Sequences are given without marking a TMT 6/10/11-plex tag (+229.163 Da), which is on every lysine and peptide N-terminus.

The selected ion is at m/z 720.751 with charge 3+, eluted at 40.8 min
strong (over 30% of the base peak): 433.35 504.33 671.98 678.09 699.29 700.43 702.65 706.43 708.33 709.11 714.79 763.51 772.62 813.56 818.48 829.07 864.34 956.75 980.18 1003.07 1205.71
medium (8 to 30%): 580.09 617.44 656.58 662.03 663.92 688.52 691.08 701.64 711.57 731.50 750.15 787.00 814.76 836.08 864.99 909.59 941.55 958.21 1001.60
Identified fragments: 433.35 = y_2, 504.33 = y_3, 617.44 = y_4, 731.50 = y_5, 818.48 = y_6, 836.08 = y_13^2+, 909.59 = y_14^2+, 700.43 = b_4, 813.56 = b_5, 941.55 = b_6, 1205.71 = b_8, 671.98 = b_9^2+, 772.62 = b_11^2+, 829.07 = b_12^2+, 864.34 = b_13^2+, 706.43 = b_10-18^2+, 714.79 = parent-18^3+
Putative IDs:
  LFPLIQTM[Dioxidation]HSNLAGK - 85%
Modified residues: dioxidation on M8; Explained intensity: 53%; Cleavages seen: 11 of 14; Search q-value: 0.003; Protein: Polyadenylate-binding protein 4 (PABPC4, Q13310); Location: 575-589; Taxon: Homo sapiens; Neutral mass: 2159.231 Da; Order not shown by the fragments: P3-L4, T7-M8, G14-K15

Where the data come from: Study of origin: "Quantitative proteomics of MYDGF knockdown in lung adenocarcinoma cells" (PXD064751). Species sampled: Homo sapiens. The study examines which biological processes MYDGF regulates in lung cells, following its identification as a candidate regulator in EGFR wild-type lung adenocarcinoma. Cells from a normal lung fibroblast line, an EGFR wild-type and an EGFR-mutant adenocarcinoma line were treated with control or MYDGF siRNA and compared by TMT 6-plex proteomics. All six runs are strong cation exchange fractions of one pooled TMT mix. Protease for the digest: trypsin. Acquired on Orbitrap Fusion Lumos with CID. Low-resolution MS/MS; allow 0.5 m/z on fragment masses.